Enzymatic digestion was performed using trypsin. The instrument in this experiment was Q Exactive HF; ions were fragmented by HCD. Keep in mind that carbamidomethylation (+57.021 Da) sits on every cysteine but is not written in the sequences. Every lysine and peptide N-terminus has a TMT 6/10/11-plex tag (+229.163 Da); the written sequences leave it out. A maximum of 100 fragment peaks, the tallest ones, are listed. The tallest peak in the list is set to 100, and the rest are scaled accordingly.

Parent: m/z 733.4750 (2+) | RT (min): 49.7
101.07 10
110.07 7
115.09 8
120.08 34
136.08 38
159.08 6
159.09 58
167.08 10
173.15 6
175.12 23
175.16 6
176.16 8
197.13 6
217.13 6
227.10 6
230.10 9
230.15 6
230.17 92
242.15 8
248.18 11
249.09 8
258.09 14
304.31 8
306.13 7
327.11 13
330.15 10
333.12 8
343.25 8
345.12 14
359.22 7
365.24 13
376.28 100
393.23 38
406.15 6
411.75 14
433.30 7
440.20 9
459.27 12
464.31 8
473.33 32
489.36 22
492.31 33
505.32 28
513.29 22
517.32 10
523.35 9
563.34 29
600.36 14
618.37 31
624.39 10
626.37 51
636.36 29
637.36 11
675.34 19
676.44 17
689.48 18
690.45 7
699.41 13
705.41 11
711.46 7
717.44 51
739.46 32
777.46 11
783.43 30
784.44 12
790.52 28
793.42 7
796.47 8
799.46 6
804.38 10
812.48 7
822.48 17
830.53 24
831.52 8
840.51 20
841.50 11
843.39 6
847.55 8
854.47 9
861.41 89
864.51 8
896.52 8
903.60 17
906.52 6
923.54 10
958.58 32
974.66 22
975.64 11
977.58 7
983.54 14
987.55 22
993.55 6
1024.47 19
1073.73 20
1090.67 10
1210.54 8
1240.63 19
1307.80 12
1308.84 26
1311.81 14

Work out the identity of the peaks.
ion	m/z
Imm-Y	136.08
cleaved tag	230.17
a1	365.24
y1	376.28
b1	393.23
a2	464.31
y2	489.36
b2	492.31
b3	563.34
y4	689.48
b5	777.46
y5	790.52
b6	864.51
y6	903.60
y7	974.66
b7	977.58
y8	1073.73
b8	1090.67

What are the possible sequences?
YVALTSLLK
Confidence: 99%

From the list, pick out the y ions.
y1, y2, y4, y5, y6, y7 and y8.

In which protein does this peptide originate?
AP-1 complex subunit gamma (Ap1g1, A0A8I5Y697), residues 354 to 362.

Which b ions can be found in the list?
b1, b2, b3, b5, b6, b7 and b8.

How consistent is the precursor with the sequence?
The computed m/z is 733.4733; the error is therefore +2.2 ppm.